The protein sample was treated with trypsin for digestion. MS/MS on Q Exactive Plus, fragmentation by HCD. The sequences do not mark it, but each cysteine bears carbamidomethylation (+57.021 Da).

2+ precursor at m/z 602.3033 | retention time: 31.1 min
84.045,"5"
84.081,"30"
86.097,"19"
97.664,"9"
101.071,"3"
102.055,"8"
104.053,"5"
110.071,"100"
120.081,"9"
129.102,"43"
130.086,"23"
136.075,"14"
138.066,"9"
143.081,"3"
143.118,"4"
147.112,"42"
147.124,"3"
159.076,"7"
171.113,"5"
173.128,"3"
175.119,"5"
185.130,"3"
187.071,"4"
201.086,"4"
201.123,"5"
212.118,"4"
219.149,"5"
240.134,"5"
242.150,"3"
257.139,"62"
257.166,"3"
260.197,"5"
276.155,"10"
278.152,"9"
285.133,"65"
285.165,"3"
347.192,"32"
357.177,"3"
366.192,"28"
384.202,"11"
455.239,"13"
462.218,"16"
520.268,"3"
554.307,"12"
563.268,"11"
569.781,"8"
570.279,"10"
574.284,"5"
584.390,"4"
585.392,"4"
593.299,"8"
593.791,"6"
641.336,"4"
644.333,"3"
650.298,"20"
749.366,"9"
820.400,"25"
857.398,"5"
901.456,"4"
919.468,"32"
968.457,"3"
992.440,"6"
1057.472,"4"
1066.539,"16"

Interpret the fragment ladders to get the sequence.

Precursor at m/z 602.3033 and 2+, hence neutral mass 1202.592 Da.

The y ladder begins at 19.018 (water plus a proton) and is read from the C-terminus:
y1 147.112: +128.094 = K
y2 276.155: +129.043 = E
y3 347.192: +71.037 = A
y4 462.218: +115.026 = a gap consistent with D
y5 563.268: +101.050 = T
y6 650.298: +87.030 = S
y7 749.366: +99.068 = V
y8 820.400: +71.034 = A
y9 919.468: +99.068 = V
y10 1066.539: +147.071 = F
End of the y ladder to MH+: 137.06 = H

Here is the b series, read from the N-terminus and starting from a proton (1.007):
b2 285.133: +284.126 = a gap, perhaps F + H
b3 384.202: +99.069 = V
b4 455.239: +71.037 = A
b5 554.307: +99.068 = V
b6 641.336: +87.029 = S

Sequence with mass gaps: HFVAVST<115.026>AEK.

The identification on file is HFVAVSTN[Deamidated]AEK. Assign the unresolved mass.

N[Deamidated] weighs 115.027, for the gap of 115.026.
The peptide's calculated mass is 1202.593 Da.

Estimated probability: 0.99
Interpreted peaks:
ion	m/z
y1+	147.112
y2+	276.155
y3+	347.192
y4+	462.218
y5+	563.268
y6+	650.298
y7+	749.366
y8+	820.400
y9+	919.468
y10+	1066.539
b2+	285.133
b3+	384.202
b4+	455.239
b5+	554.307
b6+	641.336
y1-H2O+	129.102
y1-NH3+	130.086
y9-H2O+	901.456
b3-H2O+	366.192
a2+	257.139
precursor-H2O++	593.299
precursor-NH3++	593.791
int VA-CO	143.118
int N[Deamidated]A-CO	159.076
int VA	171.113
int N[Deamidated]A	187.071
int AE	201.086
imm. E-H2O	84.045
imm. K-NH3	84.081
imm. E	102.055
imm. H	110.071
imm. F	120.081